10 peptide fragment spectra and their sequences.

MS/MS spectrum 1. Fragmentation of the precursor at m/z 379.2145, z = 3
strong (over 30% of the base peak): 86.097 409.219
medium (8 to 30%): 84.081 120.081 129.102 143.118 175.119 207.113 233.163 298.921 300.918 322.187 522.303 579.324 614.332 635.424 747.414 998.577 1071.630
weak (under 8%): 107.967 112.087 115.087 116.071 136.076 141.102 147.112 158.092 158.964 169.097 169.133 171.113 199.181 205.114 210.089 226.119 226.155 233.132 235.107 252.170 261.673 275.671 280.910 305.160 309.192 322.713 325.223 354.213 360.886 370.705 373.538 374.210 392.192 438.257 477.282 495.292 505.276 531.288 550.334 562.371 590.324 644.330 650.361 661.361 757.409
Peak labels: 84.081 -> K-NH3 immonium, 86.097 -> L/I immonium, 112.087 -> R-NH3 immonium, 120.081 -> F immonium, 141.102 -> int. PA-CO, 143.118 -> int. GI-CO, 158.092 -> y1-NH3, 169.097 -> int. PA, 171.113 -> int. GI, 175.119 -> y1, 205.114 -> y3++, 207.113 -> int. SF-CO, 226.119 -> int. PAG, 226.155 -> int. KP, 233.132 -> a2, 235.107 -> int. SF, 305.160 -> y2-NH3, 322.187 -> y2, 325.223 -> b3-CH4SO, 354.213 -> int. KPAG, 373.538 -> parent-NH3+++, 374.210 -> y7++, 392.192 -> y3-NH3, 409.219 -> y3, 438.257 -> y8++, 505.276 -> y4-NH3, 522.303 -> y4, 550.334 -> b6-CH4SO, 579.324 -> y5, 614.332 -> b6, 650.361 -> y6, 747.414 -> y7
Sequences that fit:
1) M(ox)LKPAGISFR (confidence 99%)
Calculated monoisotopic mass: 1134.6220 Da
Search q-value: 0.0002

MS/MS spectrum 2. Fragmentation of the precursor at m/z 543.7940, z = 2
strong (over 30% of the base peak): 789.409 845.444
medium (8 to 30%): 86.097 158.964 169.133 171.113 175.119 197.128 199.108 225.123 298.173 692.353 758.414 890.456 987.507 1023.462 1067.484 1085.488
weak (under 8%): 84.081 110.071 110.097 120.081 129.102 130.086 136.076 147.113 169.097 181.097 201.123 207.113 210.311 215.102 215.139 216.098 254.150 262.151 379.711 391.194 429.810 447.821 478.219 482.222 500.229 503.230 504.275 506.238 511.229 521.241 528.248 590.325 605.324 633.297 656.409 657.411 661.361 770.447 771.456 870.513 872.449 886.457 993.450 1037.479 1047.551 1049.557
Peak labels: 86.097 -> L/I immonium, 169.133 -> a2, 171.113 -> int. PT-CO, 175.119 -> y1, 181.097 -> int. PT-H2O, 197.128 -> b2, 199.108 -> int. PT, 201.123 -> int. LS, 215.139 -> int. TL, 298.173 -> b3, 391.194 -> y3, 504.275 -> y4, 605.324 -> y5, 692.353 -> y6, 789.409 -> y7, 872.449 -> y8-H2O, 890.456 -> y8, 987.507 -> y9
Sequences that fit:
1) VPTPSTLSER (confidence 99%)
Calculated monoisotopic mass: 1085.5717 Da
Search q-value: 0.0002

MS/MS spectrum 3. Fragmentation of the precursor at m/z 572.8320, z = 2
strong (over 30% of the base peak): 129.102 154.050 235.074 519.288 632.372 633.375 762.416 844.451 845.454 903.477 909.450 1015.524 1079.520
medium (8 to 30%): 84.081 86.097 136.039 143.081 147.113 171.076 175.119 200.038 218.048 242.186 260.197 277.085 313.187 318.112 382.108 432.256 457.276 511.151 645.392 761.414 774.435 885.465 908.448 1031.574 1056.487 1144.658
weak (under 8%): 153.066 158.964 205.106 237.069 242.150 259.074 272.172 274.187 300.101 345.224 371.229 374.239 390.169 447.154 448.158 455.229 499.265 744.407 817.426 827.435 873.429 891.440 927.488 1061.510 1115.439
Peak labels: 84.081 -> K-NH3 immonium, 86.097 -> L/I immonium, 129.102 -> y1-H2O, 147.113 -> y1, 242.186 -> b2, 260.197 -> y2, 371.229 -> b3, 374.239 -> y3, 645.392 -> y6, 774.435 -> y7, 885.465 -> b8, 903.477 -> y8, 1031.574 -> y9, 1144.658 -> parent
Sequences that fit:
1) LKEEASINLK (confidence 90%)
Calculated monoisotopic mass: 1143.6499 Da
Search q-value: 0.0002

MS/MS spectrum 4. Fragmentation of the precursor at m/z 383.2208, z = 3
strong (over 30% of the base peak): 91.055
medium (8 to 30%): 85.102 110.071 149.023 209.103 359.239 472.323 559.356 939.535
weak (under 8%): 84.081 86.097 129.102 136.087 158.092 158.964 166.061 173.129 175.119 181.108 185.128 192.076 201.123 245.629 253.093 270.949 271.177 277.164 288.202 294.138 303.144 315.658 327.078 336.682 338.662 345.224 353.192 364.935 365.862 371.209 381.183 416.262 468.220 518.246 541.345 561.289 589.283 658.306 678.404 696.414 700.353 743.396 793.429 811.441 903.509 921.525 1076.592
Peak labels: 86.097 -> L/I immonium, 158.092 -> y1-NH3, 175.119 -> y1, 271.177 -> y2-NH3, 288.202 -> y2, 359.239 -> y3
Sequences that fit:
1) ITQLAFDALR (confidence 90%)
Calculated monoisotopic mass: 1146.6397 Da
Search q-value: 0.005

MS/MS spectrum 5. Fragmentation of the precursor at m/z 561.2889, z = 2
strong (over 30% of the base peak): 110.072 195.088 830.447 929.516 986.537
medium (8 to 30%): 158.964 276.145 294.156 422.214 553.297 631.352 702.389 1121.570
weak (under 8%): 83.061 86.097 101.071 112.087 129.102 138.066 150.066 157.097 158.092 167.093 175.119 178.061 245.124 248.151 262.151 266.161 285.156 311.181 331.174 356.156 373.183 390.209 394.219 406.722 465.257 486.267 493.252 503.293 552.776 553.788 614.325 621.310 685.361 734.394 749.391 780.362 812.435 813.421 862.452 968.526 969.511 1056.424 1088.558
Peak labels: 112.087 -> R-NH3 immonium, 129.102 -> a2, 157.097 -> b2, 158.092 -> y1-NH3, 175.119 -> y1, 245.124 -> y2-NH3, 262.151 -> y2, 552.776 -> parent-NH3++, 621.310 -> y5-NH3, 1121.570 -> parent
Sequences that fit:
1) GVGNVGYVNSR (confidence 90%)
Calculated monoisotopic mass: 1120.5625 Da
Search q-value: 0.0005

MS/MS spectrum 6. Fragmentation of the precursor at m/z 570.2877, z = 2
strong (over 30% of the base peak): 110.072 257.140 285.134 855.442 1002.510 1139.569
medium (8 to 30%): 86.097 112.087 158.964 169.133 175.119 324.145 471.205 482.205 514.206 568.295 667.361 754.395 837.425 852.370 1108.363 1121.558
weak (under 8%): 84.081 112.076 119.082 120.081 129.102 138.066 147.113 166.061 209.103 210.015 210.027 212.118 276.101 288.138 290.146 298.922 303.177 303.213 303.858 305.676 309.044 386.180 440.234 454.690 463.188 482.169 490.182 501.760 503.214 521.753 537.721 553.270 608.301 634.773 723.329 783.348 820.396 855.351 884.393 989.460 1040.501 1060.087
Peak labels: 110.072 -> H immonium, 112.087 -> R-NH3 immonium, 120.081 -> F immonium, 175.119 -> y1, 209.103 -> int. AH, 257.140 -> a2, 285.134 -> b2, 303.177 -> y3, 386.180 -> b3, 440.234 -> y4, 501.760 -> y10++, 568.295 -> y6, 667.361 -> y7, 754.395 -> y8, 837.425 -> y9-H2O, 855.442 -> y9, 1002.510 -> y10, 1139.569 -> parent
Sequences that fit:
1) HFTSVGAHAGR (confidence 99%)
Calculated monoisotopic mass: 1138.5632 Da
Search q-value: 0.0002

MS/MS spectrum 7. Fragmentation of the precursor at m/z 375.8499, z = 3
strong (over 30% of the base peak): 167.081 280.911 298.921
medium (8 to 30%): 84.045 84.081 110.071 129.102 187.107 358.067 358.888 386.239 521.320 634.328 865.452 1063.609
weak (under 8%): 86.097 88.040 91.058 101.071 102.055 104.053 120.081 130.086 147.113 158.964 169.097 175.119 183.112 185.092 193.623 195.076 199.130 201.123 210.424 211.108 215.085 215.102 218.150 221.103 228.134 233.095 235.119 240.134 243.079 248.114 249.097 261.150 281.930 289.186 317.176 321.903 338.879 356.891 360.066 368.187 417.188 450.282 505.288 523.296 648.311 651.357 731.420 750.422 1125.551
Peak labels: 84.045 -> E-H2O immonium, 84.081 -> K-NH3 immonium, 88.040 -> D immonium, 101.071 -> Q immonium, 102.055 -> a1, 104.053 -> M immonium, 110.071 -> H immonium, 129.102 -> y1-H2O, 130.086 -> y1-NH3, 147.113 -> y1, 193.623 -> y4++, 201.123 -> y2-NH3, 218.150 -> y2, 233.095 -> a2, 240.134 -> int. PAA, 243.079 -> b2-H2O, 289.186 -> y3, 386.239 -> y4, 523.296 -> y5, 634.328 -> y6-NH3, 651.357 -> y6, 750.422 -> y7, 865.452 -> y8
Sequences that fit:
1) EMDVQHPAAK (confidence 99%)
Calculated monoisotopic mass: 1124.5284 Da
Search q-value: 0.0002

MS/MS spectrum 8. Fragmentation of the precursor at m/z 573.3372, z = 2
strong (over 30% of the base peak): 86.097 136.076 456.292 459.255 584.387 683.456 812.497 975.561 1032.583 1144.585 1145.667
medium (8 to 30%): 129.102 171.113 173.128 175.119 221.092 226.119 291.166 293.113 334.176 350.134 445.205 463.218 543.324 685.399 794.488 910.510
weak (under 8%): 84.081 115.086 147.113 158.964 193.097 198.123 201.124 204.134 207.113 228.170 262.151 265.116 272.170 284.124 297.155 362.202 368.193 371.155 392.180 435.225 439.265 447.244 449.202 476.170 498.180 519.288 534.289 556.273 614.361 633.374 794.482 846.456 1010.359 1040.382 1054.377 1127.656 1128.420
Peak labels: 84.081 -> K-NH3 immonium, 86.097 -> L/I immonium, 136.076 -> Y immonium, 171.113 -> b2, 175.119 -> y1, 193.097 -> int. GY-CO, 221.092 -> int. GY, 228.170 -> int. VK, 265.116 -> int. YE-CO, 293.113 -> int. YE, 334.176 -> b3, 350.134 -> int. GYE, 392.180 -> int. YEV, 435.225 -> a4, 439.265 -> y4-NH3, 445.205 -> b4-H2O, 449.202 -> int. GYEV, 456.292 -> y4, 463.218 -> b4, 584.387 -> y5, 683.456 -> y6, 794.488 -> y7-H2O, 812.497 -> y7, 975.561 -> y8, 1032.583 -> y9, 1145.667 -> parent
Sequences that fit:
1) IGYEVKPIAR (confidence 99%)
Calculated monoisotopic mass: 1144.6604 Da
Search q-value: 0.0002

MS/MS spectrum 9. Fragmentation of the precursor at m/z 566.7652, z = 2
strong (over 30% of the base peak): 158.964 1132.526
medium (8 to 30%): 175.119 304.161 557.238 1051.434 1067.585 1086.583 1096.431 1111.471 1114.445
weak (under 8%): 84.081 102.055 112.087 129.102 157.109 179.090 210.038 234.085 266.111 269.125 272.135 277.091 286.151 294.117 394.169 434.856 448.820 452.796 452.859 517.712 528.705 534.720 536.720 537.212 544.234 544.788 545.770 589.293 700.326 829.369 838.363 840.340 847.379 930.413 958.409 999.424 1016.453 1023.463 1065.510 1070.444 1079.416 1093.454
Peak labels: 102.055 -> a1, 112.087 -> R-NH3 immonium, 157.109 -> y1-H2O, 175.119 -> y1, 269.125 -> b2-NH3, 286.151 -> b2, 304.161 -> y2, 544.234 -> b4, 589.293 -> y5, 700.326 -> b6, 829.369 -> b7, 847.379 -> y7, 930.413 -> a8, 958.409 -> b8, 1132.526 -> parent
Sequences that fit:
1) (ac)-SREEGVEER (confidence 90%)
Calculated monoisotopic mass: 1131.5156 Da
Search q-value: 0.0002

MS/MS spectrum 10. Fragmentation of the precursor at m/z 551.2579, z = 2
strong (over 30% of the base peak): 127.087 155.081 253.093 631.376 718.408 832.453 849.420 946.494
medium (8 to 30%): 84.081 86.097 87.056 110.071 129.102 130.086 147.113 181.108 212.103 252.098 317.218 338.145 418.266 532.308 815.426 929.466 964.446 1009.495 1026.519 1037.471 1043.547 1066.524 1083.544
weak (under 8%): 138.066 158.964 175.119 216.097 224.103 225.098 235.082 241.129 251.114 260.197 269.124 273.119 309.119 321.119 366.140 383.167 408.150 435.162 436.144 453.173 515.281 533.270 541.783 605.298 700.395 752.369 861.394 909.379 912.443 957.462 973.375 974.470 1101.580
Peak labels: 110.071 -> H immonium, 175.119 -> y1, 225.098 -> a2, 235.082 -> b2-H2O, 253.093 -> b2, 273.119 -> int. QGS, 383.167 -> b7-H2O++, 605.298 -> y6, 752.369 -> y7, 849.420 -> y8, 909.379 -> b9-H2O, 964.446 -> y9
Sequences that fit:
1) HDPFTQGSGR (confidence 99%)
Calculated monoisotopic mass: 1100.4999 Da
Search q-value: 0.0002

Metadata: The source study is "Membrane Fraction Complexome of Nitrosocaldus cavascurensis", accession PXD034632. Organism: Candidatus Nitrosocaldus cavascurensis. Digestion was done with trypsin. The instrument in this experiment was Q Exactive HF. Charge deconvolution was applied to those fragments whose charge was readable.